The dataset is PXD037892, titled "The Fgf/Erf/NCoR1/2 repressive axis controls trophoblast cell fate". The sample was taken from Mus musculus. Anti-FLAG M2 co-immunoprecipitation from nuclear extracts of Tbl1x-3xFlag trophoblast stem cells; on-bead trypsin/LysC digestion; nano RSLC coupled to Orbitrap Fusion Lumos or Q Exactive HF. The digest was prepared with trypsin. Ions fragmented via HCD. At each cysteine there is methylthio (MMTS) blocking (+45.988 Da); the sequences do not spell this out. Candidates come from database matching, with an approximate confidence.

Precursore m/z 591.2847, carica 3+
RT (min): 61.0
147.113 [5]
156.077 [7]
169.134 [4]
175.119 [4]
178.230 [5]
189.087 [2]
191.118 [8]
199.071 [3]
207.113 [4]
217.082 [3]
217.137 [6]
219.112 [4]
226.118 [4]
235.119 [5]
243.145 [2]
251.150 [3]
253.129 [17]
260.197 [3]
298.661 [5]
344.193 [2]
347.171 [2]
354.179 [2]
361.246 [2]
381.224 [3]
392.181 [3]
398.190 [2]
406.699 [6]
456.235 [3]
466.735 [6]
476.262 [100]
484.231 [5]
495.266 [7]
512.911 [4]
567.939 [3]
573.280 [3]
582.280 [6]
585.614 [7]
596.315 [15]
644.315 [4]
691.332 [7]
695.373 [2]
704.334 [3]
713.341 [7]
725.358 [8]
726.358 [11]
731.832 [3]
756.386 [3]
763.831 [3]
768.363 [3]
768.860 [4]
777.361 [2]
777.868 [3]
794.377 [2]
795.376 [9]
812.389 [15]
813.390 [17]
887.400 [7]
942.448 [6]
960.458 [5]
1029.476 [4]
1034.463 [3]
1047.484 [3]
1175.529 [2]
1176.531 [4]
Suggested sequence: AFQHIESFSETNKPH [99%]
Precursor error: -0.2 ppm
Bond coverage: 13 of 14
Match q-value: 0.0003
Organism: Mus musculus
Residues whose order the peaks leave open: A1-F2
Interpreted peaks: 156.077 = y1 +H; 253.129 = y2 +P; 381.224 = y3 +K; 191.118 = y3^2+; 495.266 = y4 +N; 596.315 = y5 +T; 298.661 = y5^2+; 725.358 = y6 +E; 812.389 = y7 +S; 406.699 = y7^2+; 1175.529 = y10 +ESF; 713.341 = y12^2+ +HI; 219.112 = b2 +AF; 347.171 = b3 +Q; 484.231 = b4 +H; 726.358 = b6 +IE; 813.390 = b7 +S; 960.458 = b8 +F; 1047.484 = b9 +S; 1176.531 = b10 +E; 235.119 = y2-18; 354.179 = y6-18^2+; 794.377 = y7-18; 704.334 = y12-18^2+; 768.363 = y13-18^2+; 768.860 = y13-17^2+; 795.376 = b7-18; 398.190 = b7-18^2+; 942.448 = b8-18; 1029.476 = b9-18; 456.235 = a4; 585.614 = precursor-17^3+; 189.087 = int ES-28; 199.071 = int ES-18; 217.082 = int ES; 243.145 = int NK; 251.150 = int HI; 344.193 = int TNK